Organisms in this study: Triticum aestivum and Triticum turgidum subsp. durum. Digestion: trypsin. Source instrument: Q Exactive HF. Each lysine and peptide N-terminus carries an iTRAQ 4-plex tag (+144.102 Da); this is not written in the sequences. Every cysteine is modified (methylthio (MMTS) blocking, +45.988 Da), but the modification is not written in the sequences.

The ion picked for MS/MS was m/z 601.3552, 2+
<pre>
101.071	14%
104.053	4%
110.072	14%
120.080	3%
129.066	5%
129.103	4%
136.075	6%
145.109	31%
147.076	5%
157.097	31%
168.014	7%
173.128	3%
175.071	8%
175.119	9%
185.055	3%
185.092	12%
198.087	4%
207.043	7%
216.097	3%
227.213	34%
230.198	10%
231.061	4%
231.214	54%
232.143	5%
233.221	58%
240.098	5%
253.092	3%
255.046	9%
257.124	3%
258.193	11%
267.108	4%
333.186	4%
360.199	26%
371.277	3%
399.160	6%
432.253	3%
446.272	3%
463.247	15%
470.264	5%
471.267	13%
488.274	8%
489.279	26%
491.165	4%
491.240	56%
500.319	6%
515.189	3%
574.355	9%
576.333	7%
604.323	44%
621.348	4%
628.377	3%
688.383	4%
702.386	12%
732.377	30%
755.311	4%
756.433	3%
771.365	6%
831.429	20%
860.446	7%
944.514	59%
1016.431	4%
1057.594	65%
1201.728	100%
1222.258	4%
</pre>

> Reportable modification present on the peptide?
No reportable modification.

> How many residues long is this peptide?
9 residues.

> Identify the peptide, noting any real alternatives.
* ILEQQLTGR (confidence 99%)

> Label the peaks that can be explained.
101.071	imm(Q)
145.109	tag ion
175.119	y1
230.198	a1
232.143	y2
258.193	b1
333.186	y3
371.277	b2
446.272	y4
500.319	b3
628.377	b4
702.386	y6
756.433	b5
831.429	y7
944.514	y8

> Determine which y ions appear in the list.
y1, y2, y3, y4, y6, y7 and y8.